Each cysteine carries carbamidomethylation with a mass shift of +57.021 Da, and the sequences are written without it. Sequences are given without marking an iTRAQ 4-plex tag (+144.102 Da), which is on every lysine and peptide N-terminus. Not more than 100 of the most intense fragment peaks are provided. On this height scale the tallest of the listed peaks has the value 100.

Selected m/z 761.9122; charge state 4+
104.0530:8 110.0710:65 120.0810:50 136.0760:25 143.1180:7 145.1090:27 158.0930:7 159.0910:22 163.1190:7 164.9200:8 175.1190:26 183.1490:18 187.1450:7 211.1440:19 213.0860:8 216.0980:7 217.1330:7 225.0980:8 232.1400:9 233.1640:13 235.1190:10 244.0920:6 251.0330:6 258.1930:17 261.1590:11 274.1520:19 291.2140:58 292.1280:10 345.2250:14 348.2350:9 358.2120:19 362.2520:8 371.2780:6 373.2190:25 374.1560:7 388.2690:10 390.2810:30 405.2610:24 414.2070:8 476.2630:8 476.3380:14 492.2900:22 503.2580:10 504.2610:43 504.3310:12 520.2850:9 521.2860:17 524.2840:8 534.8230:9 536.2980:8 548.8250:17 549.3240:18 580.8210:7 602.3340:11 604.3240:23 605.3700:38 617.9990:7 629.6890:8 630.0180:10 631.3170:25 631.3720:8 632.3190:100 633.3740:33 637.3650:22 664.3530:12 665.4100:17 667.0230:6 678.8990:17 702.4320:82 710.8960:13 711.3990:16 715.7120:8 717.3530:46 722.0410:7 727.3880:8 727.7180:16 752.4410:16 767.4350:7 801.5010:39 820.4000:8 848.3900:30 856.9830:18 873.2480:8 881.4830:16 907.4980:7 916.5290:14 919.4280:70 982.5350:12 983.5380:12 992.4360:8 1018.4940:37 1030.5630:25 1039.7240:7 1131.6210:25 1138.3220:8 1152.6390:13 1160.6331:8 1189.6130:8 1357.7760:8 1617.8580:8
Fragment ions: y6 = 702.4320, H immonium = 110.0710, F immonium = 120.0810, y7 = 801.5010, y5 = 605.3700, cleaved tag = 145.1090, y1 = 175.1190, y10 = 1131.6210, y9 = 1030.5630, y4 = 492.2900, b9^2 = 637.3650, int PFL = 358.2120, b10^2 isotope = 711.3990, y3 = 345.2250, y8 = 916.5290, b10^2 = 710.8960, y2 = 232.1400, M immonium = 104.0530, y18^3 = 715.7120, b8 = 1160.6331, b7^2 = 524.2840, b8^2 = 580.8210, y1-17 = 158.0930, b11^2 = 767.4350
Best match: M(ox)QLNRPFLIFIQDHTNDVPLFLGR (confidence 0.99)
Molecular formula: C137[13C]3H218N37[15N]O36S
Monoisotopic mass: 3043.6188 Da
Explained intensity: 31%
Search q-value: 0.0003
Precursor neutral mass: 3043.620 Da

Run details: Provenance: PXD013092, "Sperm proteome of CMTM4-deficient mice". Organism(s): Mus musculus. Experimental condition: material: sperm; itraq mix: Cmtm4 knockout and wild type. Digestion enzyme: trypsin. The instrument used was Q Exactive.